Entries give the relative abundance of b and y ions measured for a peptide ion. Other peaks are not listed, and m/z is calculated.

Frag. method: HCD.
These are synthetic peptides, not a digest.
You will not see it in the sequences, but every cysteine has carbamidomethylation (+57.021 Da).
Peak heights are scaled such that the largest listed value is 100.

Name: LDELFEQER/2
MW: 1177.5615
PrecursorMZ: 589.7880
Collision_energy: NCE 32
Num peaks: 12
175.119 11 y1
229.118 53 b2
304.162 6 y2
354.669 3 y5^2
358.161 44 b3
432.220 19 y3
471.245 4 b4
561.263 40 y4
708.331 100 y5
821.415 41 y6
950.458 39 y7
1065.485 34 y8

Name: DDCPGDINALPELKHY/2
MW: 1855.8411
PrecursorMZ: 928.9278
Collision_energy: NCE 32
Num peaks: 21
231.061 13 b2
319.140 68 y2
391.092 41 b3
447.235 15 y3
545.166 4 b5
560.319 13 y4
599.335 3 y10^2
660.193 9 b6
689.362 3 y5
733.886 34 y13^2
773.277 6 b7
786.414 100 y6
813.901 7 y14^2
899.499 18 y7
958.357 11 b9
970.536 13 y8
1071.441 3 b10
1084.579 23 y9
1197.663 12 y10
1312.690 3 y11
1369.711 5 y12

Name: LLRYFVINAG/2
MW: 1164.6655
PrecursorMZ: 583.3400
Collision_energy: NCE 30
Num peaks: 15
147.076 22 y2
227.175 2 b2
261.119 18 y3
347.208 3 b5^2
374.203 3 y4
383.277 3 b3
396.742 8 b6^2
453.284 5 b7^2
510.305 7 b8^2
545.824 13 b9^2
693.408 23 b5
792.477 100 b6
905.561 66 b7
939.505 3 y8
1019.604 35 b8

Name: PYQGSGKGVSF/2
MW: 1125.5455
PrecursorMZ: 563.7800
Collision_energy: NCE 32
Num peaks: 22
166.086 49 y1
253.118 61 y2
261.123 100 b2
388.190 9 b8^2
389.182 44 b3
433.722 5 y9^2
437.725 6 b9^2
446.203 7 b4
481.241 4 b10^2
515.254 9 y10^2
533.235 4 b5
537.303 14 y5
590.257 3 b6
594.325 21 y6
681.357 19 y7
718.352 9 b7
738.378 99 y8
775.373 16 b8
866.437 38 y9
874.442 21 b9
961.474 6 b10
1029.500 45 y10

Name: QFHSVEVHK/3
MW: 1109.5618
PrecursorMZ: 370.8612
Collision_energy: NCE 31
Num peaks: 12
142.589 9 y2^2
147.113 50 y1
192.124 11 y3^2
284.172 100 y2
306.179 3 y5^2
383.240 36 y3
413.193 10 b3
418.225 16 y7^2
500.225 3 b4
512.283 43 y4
611.351 10 y5
698.383 23 y6

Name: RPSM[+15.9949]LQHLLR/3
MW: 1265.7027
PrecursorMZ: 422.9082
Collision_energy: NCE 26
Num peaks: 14
175.119 17 y1
254.161 11 b2
269.677 33 y4^2
288.203 22 y2
365.189 6 b6^2
401.287 61 y3
433.719 28 b7^2
488.229 39 b4
490.261 11 b8^2
538.346 100 y4
555.808 17 y9^2
601.313 28 b5
666.405 22 y5
729.371 22 b6

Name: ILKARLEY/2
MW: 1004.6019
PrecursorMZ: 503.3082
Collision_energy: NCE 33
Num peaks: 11
182.081 9 y1
227.175 11 b2
390.224 35 y6^2
412.771 5 b7^2
446.766 31 y7^2
580.309 5 y4
582.409 2 b5
651.346 51 y5
779.441 100 y6
824.535 3 b7
892.525 29 y7